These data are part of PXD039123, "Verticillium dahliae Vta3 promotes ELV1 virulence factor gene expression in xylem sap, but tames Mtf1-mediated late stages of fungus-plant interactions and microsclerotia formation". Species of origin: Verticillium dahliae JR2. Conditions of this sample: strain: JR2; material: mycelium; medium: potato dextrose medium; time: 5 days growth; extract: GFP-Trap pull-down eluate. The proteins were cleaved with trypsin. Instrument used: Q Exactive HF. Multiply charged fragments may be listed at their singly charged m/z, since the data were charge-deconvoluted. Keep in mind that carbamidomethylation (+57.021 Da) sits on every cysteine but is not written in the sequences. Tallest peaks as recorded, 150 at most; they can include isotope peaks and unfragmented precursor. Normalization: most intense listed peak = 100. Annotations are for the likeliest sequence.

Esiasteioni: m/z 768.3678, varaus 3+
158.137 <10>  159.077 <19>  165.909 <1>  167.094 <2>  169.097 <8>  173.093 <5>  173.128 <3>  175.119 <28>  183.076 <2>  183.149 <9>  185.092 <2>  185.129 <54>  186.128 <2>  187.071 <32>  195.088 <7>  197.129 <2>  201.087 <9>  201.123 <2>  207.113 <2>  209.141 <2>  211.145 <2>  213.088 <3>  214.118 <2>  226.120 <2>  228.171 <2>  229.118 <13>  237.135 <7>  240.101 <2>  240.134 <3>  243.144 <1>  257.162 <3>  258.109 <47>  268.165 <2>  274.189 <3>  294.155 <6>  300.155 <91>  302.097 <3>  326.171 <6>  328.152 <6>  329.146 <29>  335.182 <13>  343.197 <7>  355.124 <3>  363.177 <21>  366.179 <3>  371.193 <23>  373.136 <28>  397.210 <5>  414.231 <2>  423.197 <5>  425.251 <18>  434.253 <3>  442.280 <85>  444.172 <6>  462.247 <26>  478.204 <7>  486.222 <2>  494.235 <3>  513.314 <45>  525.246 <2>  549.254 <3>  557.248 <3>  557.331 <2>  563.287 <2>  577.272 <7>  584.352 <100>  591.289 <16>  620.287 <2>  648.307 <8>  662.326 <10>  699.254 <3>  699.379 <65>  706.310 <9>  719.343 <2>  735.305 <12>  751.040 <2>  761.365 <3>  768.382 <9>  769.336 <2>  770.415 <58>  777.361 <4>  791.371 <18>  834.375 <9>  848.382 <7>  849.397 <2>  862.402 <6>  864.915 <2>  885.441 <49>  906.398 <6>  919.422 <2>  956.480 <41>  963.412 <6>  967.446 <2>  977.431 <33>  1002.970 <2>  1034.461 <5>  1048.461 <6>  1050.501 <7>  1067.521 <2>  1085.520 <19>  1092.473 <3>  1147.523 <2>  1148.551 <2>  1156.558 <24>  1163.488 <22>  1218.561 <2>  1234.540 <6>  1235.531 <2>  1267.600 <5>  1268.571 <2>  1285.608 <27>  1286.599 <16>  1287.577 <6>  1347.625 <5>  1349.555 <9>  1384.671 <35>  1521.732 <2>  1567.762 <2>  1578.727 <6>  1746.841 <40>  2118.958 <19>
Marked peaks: y1+ +R (175.12), y2+ +V (274.19), y4+ +PA (442.28), y5+ +A (513.31), y5++ (257.16), y6+ +A (584.35), y7+ +D (699.38), y8+ +A (770.42), y9+ +D (885.44), y10+ +A (956.48), y11+ +E (1085.52), y12+ +A (1156.56), y13+ +E (1285.61), y14+ +V (1384.67), y15+ +H (1521.73), y15++ (761.37), y18+ +PAG (1746.84), y22+ (2118.96), b2+ +AI (185.13), b3+ +D (300.16), b4+ +A (371.19), b10+ (919.42), b14+ (1347.63), y4-NH3+ (425.25), y11-H2O+ (1067.52), y13-H2O+ (1267.60), y13-NH3+ (1268.57), y18-H2O++ (864.92), a4+ (343.20), internal DA-CO (159.08), internal GH-CO (167.09), internal PA (169.10), internal EA-CO (173.09), internal EA-H2O (183.08), internal DP-CO (185.09), internal DA (187.07), internal GH (195.09), internal EA (201.09), internal ID-CO (201.12), internal HV-CO (209.14), internal DP (213.09), internal PAG (226.12), internal ID (229.12), internal HV (237.14), internal AAP (240.13), internal DAA (258.11), internal PAV (268.17), internal GHV (294.16), internal DAD (302.10), internal ADAA (329.15), internal PAGH (363.18), internal HVE (366.18), internal DAAD (373.14), internal GHVE (423.20), internal PAGHV (462.25), internal PAGHVE (591.29)
Sequence: AIDAADPAGHVEAEADADAAPAVR
ID confidence: near certain
Also possible: none close
Modifications: none
Theoretical neutral mass: 2302.0826 Da
Explained intensity: 76%
Bond coverage: 18 of 23